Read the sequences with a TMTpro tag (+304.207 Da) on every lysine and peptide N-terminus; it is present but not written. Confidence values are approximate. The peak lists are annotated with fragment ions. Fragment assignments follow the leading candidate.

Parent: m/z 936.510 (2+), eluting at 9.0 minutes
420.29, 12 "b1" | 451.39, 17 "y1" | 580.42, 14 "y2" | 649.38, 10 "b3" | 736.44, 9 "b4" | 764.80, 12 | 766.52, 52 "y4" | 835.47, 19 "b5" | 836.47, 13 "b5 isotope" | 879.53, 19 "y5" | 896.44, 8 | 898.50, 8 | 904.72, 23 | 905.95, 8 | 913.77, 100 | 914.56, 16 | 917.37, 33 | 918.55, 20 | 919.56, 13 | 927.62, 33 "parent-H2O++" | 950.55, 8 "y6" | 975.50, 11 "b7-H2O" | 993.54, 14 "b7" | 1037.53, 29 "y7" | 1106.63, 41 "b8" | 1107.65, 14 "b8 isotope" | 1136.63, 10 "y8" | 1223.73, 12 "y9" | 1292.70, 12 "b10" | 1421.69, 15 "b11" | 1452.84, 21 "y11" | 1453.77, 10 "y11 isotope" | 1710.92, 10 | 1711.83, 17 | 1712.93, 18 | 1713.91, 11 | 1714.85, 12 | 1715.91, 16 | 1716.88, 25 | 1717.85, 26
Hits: {"DTQSVSAIGEEK": "almost certain"}
PTMs: only the fixed ones
Molecular formula: C67[13C]14H136N16[15N]4O29
Intensity explained: 51%
From protein: RNA-binding protein 28 (RBM28, Q9NW13)
Location: 197-208
Measured neutral mass: 1871.005 Da
Order not shown by the fragments: T2-Q3, G9-E10

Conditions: Sample species: Homo sapiens. Sample conditions: strain: HEK293T; material: cultured cells; extract: AHA-labelled newly synthesized proteins, streptavidin enrichment. The digest was prepared with trypsin. Instrument: Orbitrap Fusion Lumos, CID. Expect fragment mass errors of up to 0.5 m/z.